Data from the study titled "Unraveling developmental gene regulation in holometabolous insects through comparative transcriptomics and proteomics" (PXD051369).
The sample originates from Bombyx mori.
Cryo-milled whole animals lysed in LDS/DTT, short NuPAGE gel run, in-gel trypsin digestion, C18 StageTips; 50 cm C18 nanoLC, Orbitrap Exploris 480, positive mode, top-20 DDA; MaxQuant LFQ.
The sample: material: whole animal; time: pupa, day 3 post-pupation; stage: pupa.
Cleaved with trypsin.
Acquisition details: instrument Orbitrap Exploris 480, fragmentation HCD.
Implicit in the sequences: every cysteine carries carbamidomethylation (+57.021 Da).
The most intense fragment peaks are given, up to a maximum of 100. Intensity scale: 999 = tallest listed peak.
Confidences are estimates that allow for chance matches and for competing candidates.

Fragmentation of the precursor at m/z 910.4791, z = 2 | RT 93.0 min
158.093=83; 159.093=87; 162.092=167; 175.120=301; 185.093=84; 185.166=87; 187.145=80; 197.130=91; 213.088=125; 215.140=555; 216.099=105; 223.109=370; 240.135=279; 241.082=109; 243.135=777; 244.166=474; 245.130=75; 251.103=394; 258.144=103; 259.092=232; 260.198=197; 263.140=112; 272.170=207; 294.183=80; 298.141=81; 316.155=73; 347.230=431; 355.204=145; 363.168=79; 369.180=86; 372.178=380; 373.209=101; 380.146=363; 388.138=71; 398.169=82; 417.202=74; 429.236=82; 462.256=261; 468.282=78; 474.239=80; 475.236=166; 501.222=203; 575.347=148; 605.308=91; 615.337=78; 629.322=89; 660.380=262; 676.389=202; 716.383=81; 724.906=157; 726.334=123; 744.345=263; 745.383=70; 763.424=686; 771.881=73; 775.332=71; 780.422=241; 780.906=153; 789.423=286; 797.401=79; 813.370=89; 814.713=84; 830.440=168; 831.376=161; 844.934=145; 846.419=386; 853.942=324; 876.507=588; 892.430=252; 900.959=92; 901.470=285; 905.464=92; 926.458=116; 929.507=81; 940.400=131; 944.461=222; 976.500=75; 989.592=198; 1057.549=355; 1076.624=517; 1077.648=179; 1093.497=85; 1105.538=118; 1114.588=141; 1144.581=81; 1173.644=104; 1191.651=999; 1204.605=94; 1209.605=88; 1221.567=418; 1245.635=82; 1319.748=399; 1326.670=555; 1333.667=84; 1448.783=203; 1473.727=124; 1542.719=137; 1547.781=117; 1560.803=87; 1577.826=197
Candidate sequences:
1) IEEEKDSLLSTLDSIK (0.99)
Modified residues: none
Formula: C78H134N18O31
Theoretical neutral mass: 1818.9462 Da
Mass error: -1.4 ppm
Ions assigned: 215.14: a2, 240.14: internal EK-H2O, 241.08: internal EE-H2O, 243.14: b2, 258.14: internal EK, 259.09: internal EE, 260.20: y2, 347.23: y3, 372.18: b3, 388.14: internal EEE, 417.20: internal STLD, 429.24: internal DSLL, 462.26: y4, 501.22: b4, 575.35: y5, 629.32: b5, 660.38: y12++, 676.39: y6, 716.38: y13-NH3++, 724.91: y13++, 726.33: b6-H2O, 744.35: b6, 763.42: y7, 771.88: b14-H2O++, 780.42: y14-H2O++, 780.91: y14-NH3++, 789.42: y14++, 813.37: b7-H2O, 831.38: b7, 844.93: y15-H2O++, 853.94: y15++, 876.51: y8, 901.47: parent-H2O++, 926.46: b8-H2O, 944.46: b8, 989.59: y9, 1057.55: b9, 1076.62: y10, 1144.58: b10, 1173.64: y11-H2O, 1191.65: y11, 1245.64: b11, 1319.75: y12, 1448.78: y13, 1473.73: b13, 1560.80: y14-NH3, 1577.83: y14